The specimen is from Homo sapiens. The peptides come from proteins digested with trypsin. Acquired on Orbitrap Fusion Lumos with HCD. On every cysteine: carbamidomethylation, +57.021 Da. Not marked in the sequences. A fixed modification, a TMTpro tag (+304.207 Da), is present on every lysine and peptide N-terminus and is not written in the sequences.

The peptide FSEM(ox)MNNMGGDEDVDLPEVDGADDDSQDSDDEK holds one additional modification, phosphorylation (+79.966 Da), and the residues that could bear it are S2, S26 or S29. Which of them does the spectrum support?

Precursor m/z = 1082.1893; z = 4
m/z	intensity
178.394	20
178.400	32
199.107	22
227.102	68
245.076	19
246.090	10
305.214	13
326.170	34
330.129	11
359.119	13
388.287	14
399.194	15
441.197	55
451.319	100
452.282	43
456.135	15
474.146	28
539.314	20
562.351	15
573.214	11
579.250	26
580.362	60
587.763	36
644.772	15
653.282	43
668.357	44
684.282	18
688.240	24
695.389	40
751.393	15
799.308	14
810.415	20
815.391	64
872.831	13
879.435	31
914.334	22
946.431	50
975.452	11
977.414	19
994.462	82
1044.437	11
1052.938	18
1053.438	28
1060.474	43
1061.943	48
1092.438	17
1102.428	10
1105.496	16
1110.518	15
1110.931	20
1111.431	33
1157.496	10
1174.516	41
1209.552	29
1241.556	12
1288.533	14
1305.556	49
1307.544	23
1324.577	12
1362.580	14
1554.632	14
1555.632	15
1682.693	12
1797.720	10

Modification site S29, peptide FSEM(ox)MNNMGGDEDVDLPEVDGADDDSQDS(ph)DDEK. The assignment to S29 agrees with y5 at 977.414 and y6 at 1092.438, while the assignment to S26 does not. The fragment evidence, b4 at 815.391, b5 at 946.431 and b8 at 1305.556, agrees with S29 but not with S2.

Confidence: very strong
Peaks accounted for: y1 at 451.319; y2 at 580.362; y3 at 695.389; y4 at 810.415; y5 at 977.414; y6 at 1092.438; y17^2 at 1110.931; b1 at 452.282; b2 at 539.314; b3 at 668.357; b4 at 815.391; b5 at 946.431; b6 at 1060.474; b7 at 1174.516; b8 at 1305.556; b9 at 1362.580; y2-H2O at 562.351; y5-H3PO4 at 879.435; y6-H3PO4 at 994.462; y8-H3PO4 at 1209.552; y9-H3PO4 at 1324.577; y11-H3PO4 at 1554.632; y13-H3PO4 at 1682.693; y14-H3PO4 at 1797.720; y17-H3PO4^2 at 1061.943; y17-NH3^2 at 1102.428; b4-CH4SO at 751.393; b7-CH4SO at 1110.518; b7-NH3 at 1157.496; b8-CH4SO at 1241.556; b8-NH3 at 1288.533; internal PE-CO at 199.107; internal PE at 227.102; internal DE at 245.076; internal MN at 246.090; internal DLP at 326.170; internal DVD at 330.129; internal GGDE at 359.119; internal PEVD at 441.197; intact tag at 305.214; y17^2 iso1 at 1111.431; y11-H3PO4 iso1 at 1555.632